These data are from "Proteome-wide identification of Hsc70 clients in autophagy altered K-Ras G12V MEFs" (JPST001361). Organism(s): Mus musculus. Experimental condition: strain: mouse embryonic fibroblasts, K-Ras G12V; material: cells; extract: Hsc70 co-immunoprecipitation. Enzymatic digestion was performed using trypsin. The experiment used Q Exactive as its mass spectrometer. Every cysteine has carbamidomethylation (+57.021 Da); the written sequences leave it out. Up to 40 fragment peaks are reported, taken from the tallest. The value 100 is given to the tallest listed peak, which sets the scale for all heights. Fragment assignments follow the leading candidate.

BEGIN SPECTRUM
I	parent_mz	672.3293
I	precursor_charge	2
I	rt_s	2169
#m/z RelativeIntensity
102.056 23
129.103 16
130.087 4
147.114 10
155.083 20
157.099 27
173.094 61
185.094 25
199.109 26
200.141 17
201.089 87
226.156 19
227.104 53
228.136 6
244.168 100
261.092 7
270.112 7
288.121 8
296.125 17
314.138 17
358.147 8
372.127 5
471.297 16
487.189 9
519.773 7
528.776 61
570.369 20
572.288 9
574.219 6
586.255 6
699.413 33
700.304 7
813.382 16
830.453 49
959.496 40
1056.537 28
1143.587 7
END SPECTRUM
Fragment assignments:
* 102.056 = imm. E
* 129.103 = y1-18
* 130.087 = y1-17
* 147.114 = y1
* 157.099 = int(SP-28)
* 173.094 = a2
* 185.094 = int(SP)
* 199.109 = int(PE-28)
* 200.141 = int(NL-28)
* 201.089 = b2
* 226.156 = y2-18
* 227.104 = int(PE)
* 228.136 = int(NL)
* 244.168 = y2
* 261.092 = int(EM)
* 270.112 = b3-18
* 288.121 = b3
* 296.125 = int(ESP-18)
* 314.138 = int(ESP)
* 358.147 = int(PEM)
* 471.297 = y4
* 487.189 = int(PEME)
* 519.773 = y9-18^2
* 528.776 = y9^2
* 570.369 = y5
* 572.288 = y10^2
* 586.255 = int(PEMEV)
* 699.413 = y6
* 700.304 = int(PEMEVN)
* 830.453 = y7
* 959.496 = y8
* 1056.537 = y9
* 1143.587 = y10
Best hit: AESPEMEVNLPK
Confidence: almost certain
Mods: none | Chemical formula: C57H94N14O21S | Theoretical neutral mass: 1342.6439 Da | Precursor mass error: +0.1 ppm | Intensity explained: 95% | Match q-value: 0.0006 | From protein: AHNAK nucleoprotein (Ahnak, E9Q616) | Position in protein: 891-902 | Neutral mass: 1342.644 Da